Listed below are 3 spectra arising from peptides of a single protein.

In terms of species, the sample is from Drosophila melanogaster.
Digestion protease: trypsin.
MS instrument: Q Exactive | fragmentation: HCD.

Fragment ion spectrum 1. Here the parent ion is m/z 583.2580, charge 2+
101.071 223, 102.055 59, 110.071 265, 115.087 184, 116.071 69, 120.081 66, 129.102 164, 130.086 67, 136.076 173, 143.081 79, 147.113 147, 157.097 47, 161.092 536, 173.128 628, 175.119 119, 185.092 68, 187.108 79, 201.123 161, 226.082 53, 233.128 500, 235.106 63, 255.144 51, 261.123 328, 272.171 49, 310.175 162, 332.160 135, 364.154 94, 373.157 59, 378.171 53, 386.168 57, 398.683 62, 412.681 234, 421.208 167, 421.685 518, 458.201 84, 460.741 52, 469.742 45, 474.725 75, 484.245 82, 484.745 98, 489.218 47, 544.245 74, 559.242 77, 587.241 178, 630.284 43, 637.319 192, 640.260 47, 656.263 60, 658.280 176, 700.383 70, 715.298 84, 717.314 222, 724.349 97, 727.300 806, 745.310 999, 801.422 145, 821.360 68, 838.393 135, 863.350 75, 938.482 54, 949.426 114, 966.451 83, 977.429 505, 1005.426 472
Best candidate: ADRDEASPYAA
ID confidence: firm
Runners-up: none found
Peak identities:
101.071 223 = none, 102.055 59 = Imm-E, 110.071 265 = none, 115.087 184 = none, 116.071 69 = none, 120.081 66 = none, 129.102 164 = none, 130.086 67 = none, 136.076 173 = Imm-Y, 143.081 79 = y2-H2O, 147.113 147 = none, 157.097 47 = int. SP-CO, 161.092 536 = y2, 173.128 628 = none, 175.119 119 = none, 185.092 68 = int. SP, 187.108 79 = none, 201.123 161 = none, 226.082 53 = none, 233.128 500 = int. PY-CO, 235.106 63 = int. YA, 255.144 51 = none, 261.123 328 = int. PY, 272.171 49 = none, 310.175 162 = none, 332.160 135 = int. PYA, 364.154 94 = b7-H2O(2+), 373.157 59 = b7(2+), 378.171 53 = none, 386.168 57 = none, 398.683 62 = none, 412.681 234 = b8-H2O(2+), 421.208 167 = y4, 421.685 518 = b8(2+), 458.201 84 = b4, 460.741 52 = none, 469.742 45 = none, 474.725 75 = none, 484.245 82 = none, 484.745 98 = none, 489.218 47 = none, 544.245 74 = none, 559.242 77 = a5, 587.241 178 = b5, 630.284 43 = a6, 637.319 192 = none, 640.260 47 = none, 656.263 60 = none, 658.280 176 = b6, 700.383 70 = none, 715.298 84 = none, 717.314 222 = a7, 724.349 97 = none, 727.300 806 = b7-H2O, 745.310 999 = b7, 801.422 145 = none, 821.360 68 = none, 838.393 135 = none, 863.350 75 = none, 938.482 54 = none, 949.426 114 = none, 966.451 83 = none, 977.429 505 = a9, 1005.426 472 = b9

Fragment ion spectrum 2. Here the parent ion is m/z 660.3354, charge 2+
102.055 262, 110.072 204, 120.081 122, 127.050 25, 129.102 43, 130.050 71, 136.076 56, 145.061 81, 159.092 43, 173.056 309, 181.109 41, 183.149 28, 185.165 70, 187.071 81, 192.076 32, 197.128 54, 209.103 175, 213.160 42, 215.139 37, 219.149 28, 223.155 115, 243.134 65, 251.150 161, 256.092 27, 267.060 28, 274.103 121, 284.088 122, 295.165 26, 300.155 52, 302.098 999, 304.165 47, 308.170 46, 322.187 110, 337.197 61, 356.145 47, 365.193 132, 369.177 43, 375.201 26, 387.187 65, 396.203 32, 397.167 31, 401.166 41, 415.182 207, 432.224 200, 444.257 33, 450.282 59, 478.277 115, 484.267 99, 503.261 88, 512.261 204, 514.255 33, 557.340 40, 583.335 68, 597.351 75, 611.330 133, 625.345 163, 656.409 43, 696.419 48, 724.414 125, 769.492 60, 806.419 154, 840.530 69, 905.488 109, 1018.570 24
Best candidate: DGEIVFGVAHIY
ID confidence: firm
Runners-up: none found
Peak identities:
102.055 262 = Imm-E, 110.072 204 = Imm-H, 120.081 122 = Imm-F, 127.050 25 = none, 129.102 43 = none, 130.050 71 = none, 136.076 56 = Imm-Y, 145.061 81 = a2, 159.092 43 = none, 173.056 309 = b2, 181.109 41 = int. AH-CO, 183.149 28 = none, 185.165 70 = int. IV-CO, 187.071 81 = int. GE, 192.076 32 = none, 197.128 54 = none, 209.103 175 = int. AH, 213.160 42 = int. IV, 215.139 37 = int. EI-CO, 219.149 28 = none, 223.155 115 = int. HI-CO, 243.134 65 = int. EI, 251.150 161 = int. HI, 256.092 27 = none, 267.060 28 = none, 274.103 121 = a3, 284.088 122 = b3-H2O, 295.165 26 = y2, 300.155 52 = int. GEI, 302.098 999 = b3, 304.165 47 = int. VFG, 308.170 46 = int. VAH, 322.187 110 = int. AHI, 337.197 61 = none, 356.145 47 = none, 365.193 132 = int. GVAH, 369.177 43 = none, 375.201 26 = int. FGVA, 387.187 65 = a4, 396.203 32 = none, 397.167 31 = b4-H2O, 401.166 41 = none, 415.182 207 = b4, 432.224 200 = y3, 444.257 33 = none, 450.282 59 = none, 478.277 115 = none, 484.267 99 = none, 503.261 88 = y4, 512.261 204 = none, 514.255 33 = b5, 557.340 40 = none, 583.335 68 = none, 597.351 75 = none, 611.330 133 = none, 625.345 163 = none, 656.409 43 = none, 696.419 48 = none, 724.414 125 = none, 769.492 60 = none, 806.419 154 = y7, 840.530 69 = none, 905.488 109 = y8, 1018.570 24 = y9

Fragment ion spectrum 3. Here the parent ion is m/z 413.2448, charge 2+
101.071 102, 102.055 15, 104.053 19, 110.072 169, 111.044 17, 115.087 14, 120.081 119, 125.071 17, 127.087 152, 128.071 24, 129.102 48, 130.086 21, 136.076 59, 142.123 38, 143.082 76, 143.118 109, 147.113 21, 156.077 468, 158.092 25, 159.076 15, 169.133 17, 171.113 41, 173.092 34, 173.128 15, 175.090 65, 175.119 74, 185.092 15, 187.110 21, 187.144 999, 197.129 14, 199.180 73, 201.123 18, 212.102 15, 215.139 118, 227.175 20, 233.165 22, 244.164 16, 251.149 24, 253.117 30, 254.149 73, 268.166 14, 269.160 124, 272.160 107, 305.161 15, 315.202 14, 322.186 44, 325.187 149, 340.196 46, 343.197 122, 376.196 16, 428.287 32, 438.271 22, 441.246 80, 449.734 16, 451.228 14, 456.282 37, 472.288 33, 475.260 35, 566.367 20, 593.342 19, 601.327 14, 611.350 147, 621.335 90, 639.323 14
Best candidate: TLGITALH
ID confidence: firm
Runners-up: none found
Peak identities:
101.071 102 = none, 102.055 15 = none, 104.053 19 = none, 110.072 169 = Imm-H, 111.044 17 = none, 115.087 14 = none, 120.081 119 = none, 125.071 17 = none, 127.087 152 = none, 128.071 24 = none, 129.102 48 = none, 130.086 21 = none, 136.076 59 = none, 142.123 38 = none, 143.082 76 = none, 143.118 109 = int. LG-CO, 147.113 21 = none, 156.077 468 = y1, 158.092 25 = none, 159.076 15 = none, 169.133 17 = none, 171.113 41 = int. LG, 173.092 34 = int. TA, 173.128 15 = none, 175.090 65 = none, 175.119 74 = none, 185.092 15 = none, 187.110 21 = none, 187.144 999 = a2, 197.129 14 = b2-H2O, 199.180 73 = none, 201.123 18 = none, 212.102 15 = none, 215.139 118 = b2, 227.175 20 = none, 233.165 22 = none, 244.164 16 = a3, 251.149 24 = y2-H2O, 253.117 30 = none, 254.149 73 = b3-H2O, 268.166 14 = none, 269.160 124 = y2, 272.160 107 = b3, 305.161 15 = none, 315.202 14 = none, 322.186 44 = y3-H2O, 325.187 149 = none, 340.196 46 = y3, 343.197 122 = int. GITA, 376.196 16 = none, 428.287 32 = none, 438.271 22 = none, 441.246 80 = y4, 449.734 16 = none, 451.228 14 = none, 456.282 37 = none, 472.288 33 = none, 475.260 35 = none, 566.367 20 = none, 593.342 19 = y6-H2O, 601.327 14 = none, 611.350 147 = y6, 621.335 90 = none, 639.323 14 = none

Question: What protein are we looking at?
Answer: Small ribosomal subunit protein uS11A (RpS14a, C0HKA0).

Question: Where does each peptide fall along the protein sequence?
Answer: DGEIVFGVAHIY (23-34), ADRDEASPYAA (64-74), TLGITALH (87-94).

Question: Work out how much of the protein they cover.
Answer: 21% of the protein: 31 of 151 residues.